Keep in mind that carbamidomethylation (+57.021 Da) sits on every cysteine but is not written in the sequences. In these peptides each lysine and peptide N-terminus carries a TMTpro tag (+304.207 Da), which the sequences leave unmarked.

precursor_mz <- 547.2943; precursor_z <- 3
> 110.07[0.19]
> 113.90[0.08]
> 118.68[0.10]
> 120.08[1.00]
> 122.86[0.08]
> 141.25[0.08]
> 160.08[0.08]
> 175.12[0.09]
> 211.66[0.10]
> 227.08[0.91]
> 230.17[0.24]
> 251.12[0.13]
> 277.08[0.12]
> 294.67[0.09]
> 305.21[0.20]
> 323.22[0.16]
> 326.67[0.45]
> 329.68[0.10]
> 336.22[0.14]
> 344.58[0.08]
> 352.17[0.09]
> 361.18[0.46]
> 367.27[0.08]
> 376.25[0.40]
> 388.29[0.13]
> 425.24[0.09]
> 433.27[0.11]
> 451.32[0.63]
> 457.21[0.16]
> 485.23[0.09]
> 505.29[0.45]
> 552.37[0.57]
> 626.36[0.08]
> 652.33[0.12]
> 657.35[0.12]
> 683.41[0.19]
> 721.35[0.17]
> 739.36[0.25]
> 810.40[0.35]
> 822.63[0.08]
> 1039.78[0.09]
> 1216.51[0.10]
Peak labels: {"y(1)": 451.32, "y(2)": 552.37, "y(3)": 683.41, "b(1)": 376.25, "b(2)": 505.29, "b(3)": 652.33, "b(4)": 739.36, "b(5)": 810.40, "b(4)-H2O": 721.35, "internal EM(+15.99)": 277.08, "imm(F)": 120.08, "intact tag": 305.21}
Ranked matches:
* AEM(+15.99)SAFMTK (prob. 99%)
PTMs: oxidation on M3; Elemental formula: C59[13C]14H120N12[15N]4O21S2; Theoretical neutral mass: 1638.8606 Da; Matched intensity: 48%; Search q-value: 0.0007; Precursor neutral mass: 1638.861 Da

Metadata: Cleaved with trypsin. The mass spectrometer was Orbitrap Exploris 480. Note that fragments of known charge are reported as if singly charged.